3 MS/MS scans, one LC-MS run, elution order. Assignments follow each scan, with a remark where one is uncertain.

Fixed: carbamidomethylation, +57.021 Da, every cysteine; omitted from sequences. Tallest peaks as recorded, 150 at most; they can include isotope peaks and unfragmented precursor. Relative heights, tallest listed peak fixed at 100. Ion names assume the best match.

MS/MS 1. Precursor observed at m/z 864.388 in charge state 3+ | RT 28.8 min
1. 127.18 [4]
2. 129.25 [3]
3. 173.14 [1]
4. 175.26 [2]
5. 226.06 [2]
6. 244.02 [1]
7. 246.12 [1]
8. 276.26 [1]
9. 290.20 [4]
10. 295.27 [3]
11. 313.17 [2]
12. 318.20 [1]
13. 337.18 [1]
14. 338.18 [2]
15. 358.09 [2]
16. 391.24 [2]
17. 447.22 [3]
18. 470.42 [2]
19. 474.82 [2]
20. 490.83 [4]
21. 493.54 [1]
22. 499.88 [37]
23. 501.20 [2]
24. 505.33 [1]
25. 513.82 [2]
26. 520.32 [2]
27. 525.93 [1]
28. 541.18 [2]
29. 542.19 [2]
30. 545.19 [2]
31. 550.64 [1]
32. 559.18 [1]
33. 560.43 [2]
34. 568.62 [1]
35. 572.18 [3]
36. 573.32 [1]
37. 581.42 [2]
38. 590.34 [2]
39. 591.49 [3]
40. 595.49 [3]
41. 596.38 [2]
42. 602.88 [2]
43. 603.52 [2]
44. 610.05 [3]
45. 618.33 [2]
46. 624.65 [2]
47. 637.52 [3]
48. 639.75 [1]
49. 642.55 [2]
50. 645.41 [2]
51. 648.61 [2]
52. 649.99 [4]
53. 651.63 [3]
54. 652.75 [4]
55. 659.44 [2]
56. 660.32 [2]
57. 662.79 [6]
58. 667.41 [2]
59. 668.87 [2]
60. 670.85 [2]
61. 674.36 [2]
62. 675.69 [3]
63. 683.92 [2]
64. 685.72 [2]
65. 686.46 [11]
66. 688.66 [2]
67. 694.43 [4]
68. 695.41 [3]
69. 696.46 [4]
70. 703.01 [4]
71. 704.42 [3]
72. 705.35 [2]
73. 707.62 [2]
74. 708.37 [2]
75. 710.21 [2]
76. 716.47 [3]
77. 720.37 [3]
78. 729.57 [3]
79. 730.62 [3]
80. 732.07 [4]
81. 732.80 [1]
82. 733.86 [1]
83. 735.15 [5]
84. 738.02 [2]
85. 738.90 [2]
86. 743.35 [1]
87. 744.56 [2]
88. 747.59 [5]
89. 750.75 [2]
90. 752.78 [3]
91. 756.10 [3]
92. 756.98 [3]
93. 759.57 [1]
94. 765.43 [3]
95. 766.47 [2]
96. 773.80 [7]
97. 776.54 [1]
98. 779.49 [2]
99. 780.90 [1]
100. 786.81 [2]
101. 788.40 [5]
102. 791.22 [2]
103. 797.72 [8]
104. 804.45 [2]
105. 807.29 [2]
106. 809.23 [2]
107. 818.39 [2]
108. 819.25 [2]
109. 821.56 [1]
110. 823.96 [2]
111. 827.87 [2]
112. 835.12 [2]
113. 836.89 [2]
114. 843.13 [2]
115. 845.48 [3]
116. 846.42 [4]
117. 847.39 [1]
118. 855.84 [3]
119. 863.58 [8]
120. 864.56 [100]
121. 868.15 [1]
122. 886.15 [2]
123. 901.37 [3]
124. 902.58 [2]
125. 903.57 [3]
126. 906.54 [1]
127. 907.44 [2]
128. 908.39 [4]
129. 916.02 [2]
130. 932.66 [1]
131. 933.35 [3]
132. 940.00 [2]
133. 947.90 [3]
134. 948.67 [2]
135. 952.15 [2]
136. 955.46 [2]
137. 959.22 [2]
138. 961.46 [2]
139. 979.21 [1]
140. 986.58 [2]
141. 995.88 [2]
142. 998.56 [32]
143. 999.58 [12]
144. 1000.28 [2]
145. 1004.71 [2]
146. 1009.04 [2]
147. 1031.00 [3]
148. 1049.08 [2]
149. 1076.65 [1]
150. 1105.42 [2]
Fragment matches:
* 129.25 = y1-H2O
* 173.14 = b2
* 295.27 = y6++
* 318.20 = y3
* 391.24 = b4
* 447.22 = y4
* 499.88 = y11++
* 590.34 = b6
* 686.46 = y7
* 788.40 = b18-H2O++
* 797.72 = b18++
* 901.37 = y10
* 907.44 = b9
* 908.39 = y21++
* 998.56 = y11
* 999.58 = y11 M+1
Call: GDAM(ox)KAGEMGGGSGNTGVPGASPAAEGNK
Estimated confidence: 0.45
Close rivals: GDSMKAGEMGGGSGNTGVPGASPAAEGNK (0.35); GDAMKAGEM(ox)GGGSGNTGVPGASPAAEGNK (0.05)
Observed mass: 2590.142 Da

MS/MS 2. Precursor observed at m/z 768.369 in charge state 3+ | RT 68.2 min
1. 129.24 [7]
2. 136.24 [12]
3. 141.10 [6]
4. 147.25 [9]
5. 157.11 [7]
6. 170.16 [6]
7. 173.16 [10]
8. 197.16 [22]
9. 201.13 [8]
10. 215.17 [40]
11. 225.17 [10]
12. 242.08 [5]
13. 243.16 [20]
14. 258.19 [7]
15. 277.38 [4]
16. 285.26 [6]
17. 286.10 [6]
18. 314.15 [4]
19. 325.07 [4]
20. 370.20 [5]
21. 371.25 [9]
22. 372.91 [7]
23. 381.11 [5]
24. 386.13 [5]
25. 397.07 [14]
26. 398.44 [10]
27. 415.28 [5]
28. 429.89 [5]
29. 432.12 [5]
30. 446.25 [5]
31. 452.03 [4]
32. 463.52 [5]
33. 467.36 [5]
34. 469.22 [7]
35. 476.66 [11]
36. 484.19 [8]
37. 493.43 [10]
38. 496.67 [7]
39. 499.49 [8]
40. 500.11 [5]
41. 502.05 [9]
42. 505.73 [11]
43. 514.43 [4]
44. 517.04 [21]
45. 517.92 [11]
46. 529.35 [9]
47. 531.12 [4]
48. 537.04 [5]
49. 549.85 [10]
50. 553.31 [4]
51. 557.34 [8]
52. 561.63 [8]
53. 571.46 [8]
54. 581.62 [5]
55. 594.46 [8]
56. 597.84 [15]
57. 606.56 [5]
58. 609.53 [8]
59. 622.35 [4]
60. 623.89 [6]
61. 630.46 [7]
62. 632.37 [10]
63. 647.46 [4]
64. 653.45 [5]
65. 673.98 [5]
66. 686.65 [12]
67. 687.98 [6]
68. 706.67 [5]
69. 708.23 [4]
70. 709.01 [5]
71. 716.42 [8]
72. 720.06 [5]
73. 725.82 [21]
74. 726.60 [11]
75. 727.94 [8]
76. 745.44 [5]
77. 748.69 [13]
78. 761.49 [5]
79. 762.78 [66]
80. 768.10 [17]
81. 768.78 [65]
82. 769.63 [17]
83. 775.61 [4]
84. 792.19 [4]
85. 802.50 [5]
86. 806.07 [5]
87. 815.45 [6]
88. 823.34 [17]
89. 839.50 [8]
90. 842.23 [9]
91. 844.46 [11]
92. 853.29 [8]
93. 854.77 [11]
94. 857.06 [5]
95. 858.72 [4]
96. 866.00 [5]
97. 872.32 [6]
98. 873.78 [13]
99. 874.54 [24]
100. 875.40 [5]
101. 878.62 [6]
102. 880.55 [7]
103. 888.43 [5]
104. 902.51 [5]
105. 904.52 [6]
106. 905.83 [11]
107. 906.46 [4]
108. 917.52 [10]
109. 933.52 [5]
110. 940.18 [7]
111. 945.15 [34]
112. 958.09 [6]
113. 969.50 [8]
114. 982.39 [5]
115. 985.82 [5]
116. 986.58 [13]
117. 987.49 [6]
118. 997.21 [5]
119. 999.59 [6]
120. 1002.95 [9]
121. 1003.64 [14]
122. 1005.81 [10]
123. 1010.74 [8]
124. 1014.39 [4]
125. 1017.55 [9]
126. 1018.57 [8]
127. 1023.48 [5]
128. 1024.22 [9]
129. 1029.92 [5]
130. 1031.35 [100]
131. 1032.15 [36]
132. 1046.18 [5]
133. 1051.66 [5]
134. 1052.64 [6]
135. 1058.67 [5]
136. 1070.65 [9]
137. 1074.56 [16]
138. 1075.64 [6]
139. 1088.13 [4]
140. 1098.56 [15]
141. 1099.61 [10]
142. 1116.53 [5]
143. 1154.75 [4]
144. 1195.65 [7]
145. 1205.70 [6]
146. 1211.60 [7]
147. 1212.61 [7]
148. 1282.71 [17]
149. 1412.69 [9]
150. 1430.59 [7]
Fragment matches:
* 147.25 = y1
* 215.17 = a2
* 225.17 = b2-H2O
* 243.16 = b2
* 258.19 = y2-H2O
* 371.25 = y3-H2O
* 415.28 = b4
* 549.85 = b10-H2O++
* 594.46 = y10++
* 632.37 = y5
* 716.42 = y12++ or b7
* 761.49 = y6
* 823.34 = y14++
* 872.32 = b8
* 874.54 = y7
* 875.40 = y7 M+1
* 880.55 = y15++
* 945.15 = y16++
* 986.58 = y8-NH3
* 1002.95 = y17++
* 1003.64 = y8
* 1031.35 = y18++
* 1074.56 = y9
* 1075.64 = y9 M+1
* 1116.53 = b10
Call: ELGDEDGRDELAELEDKIEK
Estimated confidence: 0.99
Close rivals: nothing close
Modified residues: none | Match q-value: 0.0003 | Observed mass: 2302.085 Da

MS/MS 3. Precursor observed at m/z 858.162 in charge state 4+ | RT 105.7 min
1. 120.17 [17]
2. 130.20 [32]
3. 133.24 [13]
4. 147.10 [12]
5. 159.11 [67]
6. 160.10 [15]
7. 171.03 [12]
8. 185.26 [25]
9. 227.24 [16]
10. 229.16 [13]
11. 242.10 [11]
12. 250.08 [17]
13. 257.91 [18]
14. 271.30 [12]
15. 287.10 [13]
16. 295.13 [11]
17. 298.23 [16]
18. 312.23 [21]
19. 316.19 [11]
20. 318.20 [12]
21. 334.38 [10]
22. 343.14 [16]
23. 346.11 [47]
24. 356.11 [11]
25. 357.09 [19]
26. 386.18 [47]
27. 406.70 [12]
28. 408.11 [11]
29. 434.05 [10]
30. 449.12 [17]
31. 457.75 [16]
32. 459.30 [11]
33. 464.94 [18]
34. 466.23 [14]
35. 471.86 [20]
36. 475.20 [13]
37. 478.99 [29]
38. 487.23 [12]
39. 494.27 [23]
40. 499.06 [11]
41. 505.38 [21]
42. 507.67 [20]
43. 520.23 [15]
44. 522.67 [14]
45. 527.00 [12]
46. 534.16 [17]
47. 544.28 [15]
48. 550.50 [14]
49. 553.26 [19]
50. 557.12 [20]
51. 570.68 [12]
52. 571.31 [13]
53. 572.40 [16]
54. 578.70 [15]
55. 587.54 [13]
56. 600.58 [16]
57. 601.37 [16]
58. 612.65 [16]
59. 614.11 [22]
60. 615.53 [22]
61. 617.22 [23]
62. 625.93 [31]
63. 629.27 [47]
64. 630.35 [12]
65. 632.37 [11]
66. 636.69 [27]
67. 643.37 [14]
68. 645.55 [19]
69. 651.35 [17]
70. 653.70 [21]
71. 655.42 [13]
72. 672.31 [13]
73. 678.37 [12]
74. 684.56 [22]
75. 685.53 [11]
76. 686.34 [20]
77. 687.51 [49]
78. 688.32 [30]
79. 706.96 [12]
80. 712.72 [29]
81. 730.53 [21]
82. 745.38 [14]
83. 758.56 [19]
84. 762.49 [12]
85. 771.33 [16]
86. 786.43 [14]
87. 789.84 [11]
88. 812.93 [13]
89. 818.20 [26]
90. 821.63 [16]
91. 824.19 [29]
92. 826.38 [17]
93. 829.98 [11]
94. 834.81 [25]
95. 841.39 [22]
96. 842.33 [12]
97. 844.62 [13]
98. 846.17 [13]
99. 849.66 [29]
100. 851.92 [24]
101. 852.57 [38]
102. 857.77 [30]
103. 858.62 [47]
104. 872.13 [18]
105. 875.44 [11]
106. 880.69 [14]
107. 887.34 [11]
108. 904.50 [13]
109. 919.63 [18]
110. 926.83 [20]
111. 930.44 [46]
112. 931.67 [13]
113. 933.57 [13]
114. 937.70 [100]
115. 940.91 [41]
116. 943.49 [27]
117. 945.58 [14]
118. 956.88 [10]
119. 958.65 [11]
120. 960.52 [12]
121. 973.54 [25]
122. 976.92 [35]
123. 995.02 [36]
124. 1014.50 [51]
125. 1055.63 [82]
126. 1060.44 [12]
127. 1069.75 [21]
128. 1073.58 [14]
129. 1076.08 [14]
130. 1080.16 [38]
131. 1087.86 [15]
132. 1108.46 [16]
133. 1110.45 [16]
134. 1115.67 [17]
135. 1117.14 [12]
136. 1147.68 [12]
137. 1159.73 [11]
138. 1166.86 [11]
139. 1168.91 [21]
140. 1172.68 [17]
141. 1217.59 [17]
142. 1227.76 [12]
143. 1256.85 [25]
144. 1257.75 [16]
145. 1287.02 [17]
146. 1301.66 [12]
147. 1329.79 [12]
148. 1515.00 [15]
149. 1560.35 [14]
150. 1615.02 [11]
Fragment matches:
* 120.17 = immonium F
* 159.11 = immonium W
* 312.23 = y2
* 459.30 = y3
* 572.40 = y4
* 786.43 = y6
* 930.44 = y8
* 937.70 = y17++
* 943.49 = b9
* 958.65 = b18++ or y27+++
* 995.02 = y18++
* 1014.50 = b10
* 1080.16 = y20++
* 1115.67 = y21++
* 1172.68 = y10
* 1301.66 = y11 or y24++
Call: TALDRGDVDAWAGLDPMMAAAEIESGDVLFHR
Estimated confidence: 0.98
Close rivals: nothing close
Modified residues: none | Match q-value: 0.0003 | Observed mass: 3428.619 Da

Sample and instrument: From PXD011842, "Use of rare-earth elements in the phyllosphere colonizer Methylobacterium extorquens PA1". Sample organism: Methylorubrum extorquens PA1. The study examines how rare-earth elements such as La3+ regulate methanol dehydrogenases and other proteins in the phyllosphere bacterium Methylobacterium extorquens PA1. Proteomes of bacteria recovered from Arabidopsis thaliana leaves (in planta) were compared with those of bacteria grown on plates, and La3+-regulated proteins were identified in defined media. Experimental condition: strain: PA1; material: bacterial cells. Protease for the digest: trypsin. The instrument was Orbitrap Fusion, and the fragmentation method was HCD. Expect fragment mass errors of up to 0.5 m/z.